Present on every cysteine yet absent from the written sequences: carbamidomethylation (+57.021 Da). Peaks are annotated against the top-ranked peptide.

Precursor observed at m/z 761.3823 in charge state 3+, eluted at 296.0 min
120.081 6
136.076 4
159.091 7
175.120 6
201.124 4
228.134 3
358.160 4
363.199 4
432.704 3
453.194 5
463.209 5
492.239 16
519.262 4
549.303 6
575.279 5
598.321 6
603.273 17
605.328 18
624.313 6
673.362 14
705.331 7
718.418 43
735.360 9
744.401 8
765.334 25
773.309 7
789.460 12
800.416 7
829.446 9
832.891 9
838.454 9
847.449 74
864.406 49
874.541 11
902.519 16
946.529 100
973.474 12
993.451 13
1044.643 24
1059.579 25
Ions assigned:
175.12 y1 +R
363.20 y3 +TS
492.24 y4 +E
605.33 y5 +L
718.42 y6 +I
847.45 y7 +E
946.53 y8 +V
453.19 b4
765.33 b7 +PSQ
864.41 b8 +V
432.70 b8++
993.45 b9 +E
829.45 y7-H2O
603.27 b11-H2O++
228.13 internal QV
358.16 internal VEE
Peptide candidates:
  AHPM(ox)PSQVEETLVEILETSR [0.99]
Chemical formula: C97H160N26O35S; Calculated monoisotopic mass: 2281.1260 Da; Error: -0.4 ppm; Matched intensity: 63%; Bonds covered: 11 of 19; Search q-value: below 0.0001; Source protein: Flavodoxin domain-containing protein (BN1205_002550, B6KHE3); Residues: 982-1001; Protein's organism: Toxoplasma gondii; Order taken from the database: A1-M4, P5-Q7, E10-L12, T18-S19

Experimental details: The study's record names Homo sapiens and Toxoplasma gondii RH. Recorded for this sample: strain: RH AP2XII-1 mAID / AP2XI-2 mAID; material: infected human foreskin fibroblast cells; genotype: AP2XII-1 and AP2XI-2 conditional double knockdown (auxin-inducible degron); treatment: indole-3-acetic acid (AP2 depletion); time: 48 h; medium: DMEM with 10% fetal bovine serum. Proteins were cut into peptides with trypsin. Instrument: Q Exactive HF.